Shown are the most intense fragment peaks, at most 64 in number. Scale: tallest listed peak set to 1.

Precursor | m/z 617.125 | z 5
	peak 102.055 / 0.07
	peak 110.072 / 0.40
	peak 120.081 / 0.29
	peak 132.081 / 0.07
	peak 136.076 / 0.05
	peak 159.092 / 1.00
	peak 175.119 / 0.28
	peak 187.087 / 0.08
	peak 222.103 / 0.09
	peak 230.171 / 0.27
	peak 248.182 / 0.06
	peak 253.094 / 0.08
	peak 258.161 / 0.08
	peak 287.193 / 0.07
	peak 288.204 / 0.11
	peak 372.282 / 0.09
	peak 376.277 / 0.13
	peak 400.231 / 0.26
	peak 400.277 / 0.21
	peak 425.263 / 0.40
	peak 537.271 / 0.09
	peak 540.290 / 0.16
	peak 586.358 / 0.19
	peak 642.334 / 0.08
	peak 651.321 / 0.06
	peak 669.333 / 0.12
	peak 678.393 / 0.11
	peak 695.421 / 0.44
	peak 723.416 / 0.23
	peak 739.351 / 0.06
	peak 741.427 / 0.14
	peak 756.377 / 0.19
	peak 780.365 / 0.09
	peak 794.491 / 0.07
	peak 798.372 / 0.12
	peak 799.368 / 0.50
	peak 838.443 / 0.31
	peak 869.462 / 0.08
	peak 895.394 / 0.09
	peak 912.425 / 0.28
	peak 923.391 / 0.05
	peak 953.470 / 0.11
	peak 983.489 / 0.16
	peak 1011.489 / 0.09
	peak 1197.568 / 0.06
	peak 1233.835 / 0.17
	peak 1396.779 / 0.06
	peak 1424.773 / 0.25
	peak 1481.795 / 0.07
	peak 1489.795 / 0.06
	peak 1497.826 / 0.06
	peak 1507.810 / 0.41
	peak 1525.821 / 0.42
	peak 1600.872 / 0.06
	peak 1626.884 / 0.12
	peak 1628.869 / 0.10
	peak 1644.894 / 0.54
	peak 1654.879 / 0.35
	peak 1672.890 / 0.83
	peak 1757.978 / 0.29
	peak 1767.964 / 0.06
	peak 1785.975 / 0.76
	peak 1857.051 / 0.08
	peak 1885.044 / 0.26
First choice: (+229.16)-GIWHN(+0.98)DNK(+229.16)TFLVWVNEEDHLR
Chance of being right: 0.98
Modifications: a TMT 6/10/11-plex tag on the N-terminus, deamidation on N5 and a TMT 6/10/11-plex tag on K8 | Elemental formula: C135[13C]8H211N35[15N]2O39 | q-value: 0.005 | Protein: Creatine kinase B-type (CKB, P12277) | Residues: 216-236 | Organism: Homo sapiens | Order not fixed by the main ion series: N7-K8
Annotation: 175.119 y1, 288.204 y2, 425.263 y3, 540.290 y4, 669.333 y5, 798.372 y6, 912.425 y7, 1011.489 y8, 1197.568 y9, 537.271 y19^5+, 287.193 b1, 400.277 b2, 586.358 b3, 723.416 b4, 838.443 b5, 953.470 b6, 1424.773 b8, 1525.821 b9, 1672.890 b10, 1785.975 b11, 1885.044 b12, 651.321 y5-H2O, 780.365 y6-H2O, 895.394 y7-NH3, 1507.810 b9-H2O, 1654.879 b10-H2O, 1767.964 b11-H2O, 372.282 a2, 695.421 a4, 1396.779 a8, 1497.826 a9, 1644.894 a10, 1757.978 a11, 1857.051 a12, 253.094 internal-HN(+0.98), 102.055 imm. E, 110.072 imm. H, 120.081 imm. F, 159.092 imm. W, 230.171 tag ion

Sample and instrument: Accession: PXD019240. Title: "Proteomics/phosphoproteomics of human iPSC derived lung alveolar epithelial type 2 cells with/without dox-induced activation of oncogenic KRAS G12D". The sample was taken from Homo sapiens. Sample details: strain: iPSC line with NKX2-1 GFP and SFTPC tdTomato reporters; material: iPSC-derived alveolar epithelial type 2 cells; genotype: doxycycline-inducible KRAS G12D in AAVS1; extract: whole proteome; tmt mix: doxycycline vs vehicle. The protease used was trypsin. Instrument of acquisition: Q Exactive HF-X. Fragment peaks have been charge-reduced to 1+ wherever their charge could be determined.